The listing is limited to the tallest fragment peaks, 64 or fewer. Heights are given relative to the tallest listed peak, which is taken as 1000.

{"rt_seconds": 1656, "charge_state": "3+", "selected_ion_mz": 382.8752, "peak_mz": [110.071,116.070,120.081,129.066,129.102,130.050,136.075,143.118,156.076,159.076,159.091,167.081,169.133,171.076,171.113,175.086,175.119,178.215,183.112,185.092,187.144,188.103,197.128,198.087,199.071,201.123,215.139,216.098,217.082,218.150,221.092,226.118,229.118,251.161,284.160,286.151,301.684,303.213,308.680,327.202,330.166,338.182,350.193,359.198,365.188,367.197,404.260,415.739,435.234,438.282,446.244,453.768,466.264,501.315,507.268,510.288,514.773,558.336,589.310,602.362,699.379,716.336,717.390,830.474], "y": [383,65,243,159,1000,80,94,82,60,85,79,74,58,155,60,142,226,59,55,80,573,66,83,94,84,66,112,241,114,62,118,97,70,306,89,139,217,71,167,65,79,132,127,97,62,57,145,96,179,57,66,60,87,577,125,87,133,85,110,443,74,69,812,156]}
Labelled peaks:
| m/z | ion |
|---|---|
| 175.119 | y1 +R |
| 303.213 | y2 +K |
| 404.260 | y3 +T |
| 501.315 | y4 +P |
| 251.161 | y4++ |
| 602.362 | y5 +T |
| 301.684 | y5++ |
| 717.390 | y6 +D |
| 359.198 | y6++ |
| 830.474 | y7 +L |
| 415.739 | y7++ |
| 466.264 | y8++ +T |
| 216.098 | b2 +TN |
| 699.379 | y6-H2O |
| 350.193 | y6-H2O++ |
| 514.773 | y9-NH3++ |
| 198.087 | b2-H2O |
| 199.071 | b2-NH3 |
| 188.103 | a2 |
| 187.144 | int TL-CO |
| 197.128 | int TL-H2O |
| 201.123 | int LD-CO |
| 215.139 | int TL |
| 217.082 | int DT |
| 229.118 | int LD |
| 327.202 | int PTK |
| 330.166 | int TLD |
Ranking:
- TNTLDTPTKR - confident, 99%
PTMs: none
Molecular formula: C47H83N15O18
Calculated mass: 1145.6041 Da
Bonds covered: 8 of 9
Order not shown by the fragments: T1-N2

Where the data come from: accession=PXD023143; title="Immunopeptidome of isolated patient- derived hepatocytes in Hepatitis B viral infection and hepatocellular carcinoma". The sample was obtained from Homo sapiens. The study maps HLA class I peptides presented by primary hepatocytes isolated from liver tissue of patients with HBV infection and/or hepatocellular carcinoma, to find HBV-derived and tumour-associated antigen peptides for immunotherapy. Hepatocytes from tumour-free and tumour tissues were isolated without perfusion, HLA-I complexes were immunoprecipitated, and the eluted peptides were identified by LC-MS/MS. Sample details: extract: HLA-I bound peptides (immunoprecipitation). The analysis was done without digesting the sample with a protease. For these measurements the instrument was Orbitrap Fusion Lumos and fragmentation was done by HCD.